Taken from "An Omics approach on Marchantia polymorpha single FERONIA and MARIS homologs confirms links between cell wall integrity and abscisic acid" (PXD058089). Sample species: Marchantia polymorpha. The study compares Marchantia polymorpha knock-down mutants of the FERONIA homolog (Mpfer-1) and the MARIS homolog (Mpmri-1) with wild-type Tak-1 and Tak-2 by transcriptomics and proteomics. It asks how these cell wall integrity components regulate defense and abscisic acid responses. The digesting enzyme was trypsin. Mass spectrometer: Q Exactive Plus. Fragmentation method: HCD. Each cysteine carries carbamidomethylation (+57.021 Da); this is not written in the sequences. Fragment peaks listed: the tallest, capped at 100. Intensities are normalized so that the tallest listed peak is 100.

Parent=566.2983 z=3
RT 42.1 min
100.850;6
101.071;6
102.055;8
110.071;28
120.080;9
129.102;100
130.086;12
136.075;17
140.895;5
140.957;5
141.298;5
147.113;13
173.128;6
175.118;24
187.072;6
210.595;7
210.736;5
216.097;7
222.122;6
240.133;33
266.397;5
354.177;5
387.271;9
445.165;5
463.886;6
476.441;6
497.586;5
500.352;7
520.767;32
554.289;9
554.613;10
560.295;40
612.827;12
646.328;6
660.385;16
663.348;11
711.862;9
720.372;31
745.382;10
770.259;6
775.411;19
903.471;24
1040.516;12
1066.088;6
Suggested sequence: EKNTALHQDCLLVR [99%]
Modified residues: only the fixed ones
Theoretical neutral mass: 1695.8726 Da
Precursor mass error: +0.3 ppm
Share of listed intensity explained: 55%
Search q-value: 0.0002
Order taken from the database: E1-K2, A5-L6, L12-V13
Fragment annotation: Imm-Q at 101.071, a1 at 102.055, Imm-H at 110.071, y1 at 175.118, internal NT at 216.097, b2-H2O at 240.133, b3-H2O at 354.177, y3 at 387.271, y4 at 500.352, y8++ at 520.767, p-H2O+++ at 560.295, y10++ at 612.827, y5 at 660.385, y11++ at 663.348, y12-NH3++ at 711.862, y12++ at 720.372, y6 at 775.411, y7 at 903.471, y8 at 1040.516